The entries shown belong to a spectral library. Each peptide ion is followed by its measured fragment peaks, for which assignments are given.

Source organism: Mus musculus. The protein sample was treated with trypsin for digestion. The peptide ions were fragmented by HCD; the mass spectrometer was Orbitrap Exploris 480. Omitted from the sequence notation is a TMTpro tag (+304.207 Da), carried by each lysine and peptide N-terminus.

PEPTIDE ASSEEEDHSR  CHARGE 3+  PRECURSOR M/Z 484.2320
158.094 4 y1-NH3
162.077 4
175.120 30 y1
189.088 5 int. SE-CO
195.078 4
199.073 8 int. SE-H2O
200.110 19 y3 2+
213.089 4
217.083 7 int. SE
225.100 10 int. HS
231.099 6 int. EE-CO
240.105 5
241.084 10 int. EE-H2O
245.126 5 y2-NH3
248.619 5 y4-H2O 2+
253.095 9 int. DH
257.653 4
258.126 4
259.095 5 int. EE
262.153 40 y2
305.216 12 whole tag
313.140 9 y5-H2O 2+
322.145 4 y5 2+
348.259 10 a1
364.128 4
364.176 4
368.657 7
376.254 48 b1
377.662 13 y6-H2O 2+
381.202 7 y3-H2O
382.186 10 y3-NH3
399.213 100 y3
433.178 5
435.292 8 a2
442.184 6 y7-H2O 2+
445.276 25 b2-H2O
463.287 51 b2
465.176 4
493.171 4
497.214 7 y4-NH3
504.314 4
514.240 41 y4
514.299 4
522.325 17 a3
532.309 41 b3-H2O
550.320 56 b3
625.273 16 y5-H2O
643.283 43 y5
651.368 16 a4
661.353 7 b4-H2O
679.363 46 b4
736.307 5
754.316 21 y6-H2O
772.327 43 y6
780.412 6 a5
808.407 15 b5
865.351 5
883.359 10 y7-H2O
901.371 10 y7
988.404 7 y8
1052.480 4 b7
1057.425 5 y9-H2O
1075.436 16 y9
1146.473 4
Estimated confidence: very high, 99%

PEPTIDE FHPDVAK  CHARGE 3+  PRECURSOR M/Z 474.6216
120.082 2 F immonium
141.103 4
147.114 2
156.078 35
185.093 17 int. PD-CO
187.110 3
213.089 67 int. PD
218.151 2
230.172 8
232.179 2
233.182 3
233.189 2
235.121 2 int. HP
239.116 5
248.196 3
257.126 9
266.152 4
281.179 10
284.163 5
285.137 2
290.186 3
295.177 16 b2 2+
304.232 3
305.216 13 whole tag
312.158 14 int. PDV
322.243 2
332.137 3
350.149 2 int. HPD
365.225 2
388.291 4
400.716 3
401.218 42 b4 2+
417.260 5 y5 2+
424.291 24 a1
436.755 6
451.253 2
451.323 36 y1
452.286 100 b1
466.271 2
469.313 3
485.789 2 y6 2+
486.271 3 b6 2+
522.361 60 y2
545.355 2
561.351 39 a2
580.345 18
589.346 47 b2
596.848 2
604.346 2
621.430 28 y3
665.436 4
672.376 2
673.372 2
677.388 2
678.391 3
693.432 10
736.458 28 y4
750.451 2
776.470 3
794.478 5
801.429 6 b4
833.511 14 y5
900.498 2 b5
1109.610 2
Estimated confidence: very high, 99%